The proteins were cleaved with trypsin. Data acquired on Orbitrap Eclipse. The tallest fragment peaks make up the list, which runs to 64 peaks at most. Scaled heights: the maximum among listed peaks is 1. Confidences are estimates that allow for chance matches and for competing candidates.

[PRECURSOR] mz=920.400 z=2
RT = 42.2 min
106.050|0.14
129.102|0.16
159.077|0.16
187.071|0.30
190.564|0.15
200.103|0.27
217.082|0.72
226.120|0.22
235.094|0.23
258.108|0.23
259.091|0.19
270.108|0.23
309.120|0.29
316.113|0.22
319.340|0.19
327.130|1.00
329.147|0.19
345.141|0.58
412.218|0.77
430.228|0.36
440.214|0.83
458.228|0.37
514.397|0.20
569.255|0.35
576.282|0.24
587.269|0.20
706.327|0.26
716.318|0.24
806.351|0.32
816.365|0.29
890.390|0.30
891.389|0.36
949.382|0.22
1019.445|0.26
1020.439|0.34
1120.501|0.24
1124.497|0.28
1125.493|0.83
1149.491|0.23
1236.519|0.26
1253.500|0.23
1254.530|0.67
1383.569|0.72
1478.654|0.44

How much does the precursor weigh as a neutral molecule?
1838.785 Da, i.e. (m/z − 1.00728) × 2.

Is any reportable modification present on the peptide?
No, none.

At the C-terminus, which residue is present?
Serine (S)

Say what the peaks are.
327.130 -> b4-H2O, 440.214 -> b5-H2O, 217.082 -> y2-H2O, 345.141 -> b4, 1478.654 -> y13-NH3, 458.228 -> b5, 430.228 -> a5, 569.255 -> b6-H2O, 806.351 -> y7, 187.071 -> b2, 1124.497 -> y10, 200.103 -> int(AQ), 1236.519 -> y11-NH3, 716.318 -> b7, 235.094 -> y2, 270.108 -> b3-H2O, 258.108 -> int(QE), 316.113 -> int(EEG), 587.269 -> b6, 259.091 -> int(EE), 329.147 -> int(AQE), 159.077 -> a2, 106.050 -> y1

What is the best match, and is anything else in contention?
  EGTGLEEGFNKEDAQES, probability 99%

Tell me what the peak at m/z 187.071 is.
Assignment for m/z 187.071: b2, i.e. the first 2 residues (EG), charge 1+.

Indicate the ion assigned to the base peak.
Identity of m/z 327.130: b4-H2O - the first 4 residues (EGTG), charge 1+ after loss of water.

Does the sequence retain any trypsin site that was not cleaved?
1, on the C-terminal side of K11.